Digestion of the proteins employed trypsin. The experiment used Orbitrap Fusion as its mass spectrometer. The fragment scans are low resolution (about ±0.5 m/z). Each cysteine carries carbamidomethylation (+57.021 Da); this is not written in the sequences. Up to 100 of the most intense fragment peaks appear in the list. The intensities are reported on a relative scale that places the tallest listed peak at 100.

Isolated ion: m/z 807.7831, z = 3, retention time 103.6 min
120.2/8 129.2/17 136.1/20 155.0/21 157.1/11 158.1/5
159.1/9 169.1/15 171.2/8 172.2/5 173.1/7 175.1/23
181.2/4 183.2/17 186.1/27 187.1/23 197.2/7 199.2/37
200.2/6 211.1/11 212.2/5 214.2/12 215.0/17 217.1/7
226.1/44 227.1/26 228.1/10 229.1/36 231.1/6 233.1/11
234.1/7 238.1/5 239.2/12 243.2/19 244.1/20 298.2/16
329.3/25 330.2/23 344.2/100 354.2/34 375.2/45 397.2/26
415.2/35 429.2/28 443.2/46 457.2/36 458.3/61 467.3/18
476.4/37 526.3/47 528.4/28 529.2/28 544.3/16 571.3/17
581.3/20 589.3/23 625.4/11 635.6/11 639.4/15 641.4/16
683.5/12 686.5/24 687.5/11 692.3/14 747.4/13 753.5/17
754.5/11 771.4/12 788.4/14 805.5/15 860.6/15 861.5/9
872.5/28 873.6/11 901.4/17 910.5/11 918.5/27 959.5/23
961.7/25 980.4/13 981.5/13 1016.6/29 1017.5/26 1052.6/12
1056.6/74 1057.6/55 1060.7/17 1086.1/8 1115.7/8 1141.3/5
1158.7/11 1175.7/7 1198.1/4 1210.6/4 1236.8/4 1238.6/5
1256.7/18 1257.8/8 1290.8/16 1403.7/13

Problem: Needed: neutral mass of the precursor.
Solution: 2420.327 Da, obtained as 3 × (m/z − 1.00728).

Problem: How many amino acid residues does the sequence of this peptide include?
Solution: A total of 24 residues.

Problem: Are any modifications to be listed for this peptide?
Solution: Nope.

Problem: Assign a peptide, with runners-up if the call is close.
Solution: VLLELGGNNAAIVTPSADLDLAVR (confidence 99%)

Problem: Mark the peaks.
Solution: 175.1 = y1, 173.1 = y3 2+, 458.3 = y4, 686.5 = y6, 344.2 = y6 2+, 872.5 = y8, 959.5 = y9, 1056.6 = y10, 1256.7 = y12, 625.4 = b6, 910.5 = b9, 981.5 = b10, 1052.6 = b11, 683.5 = b14 2+, 157.1 = y1-H2O, 1238.6 = y12-H2O, 298.2 = a3, 687.5 = y6 isotope, 873.6 = y8 isotope, 1057.6 = y10 isotope, 1257.8 = y12 isotope

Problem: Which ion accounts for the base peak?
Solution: The ion y6 2+ accounts for m/z 344.2: the last 6 residues (LDLAVR), charge 2+.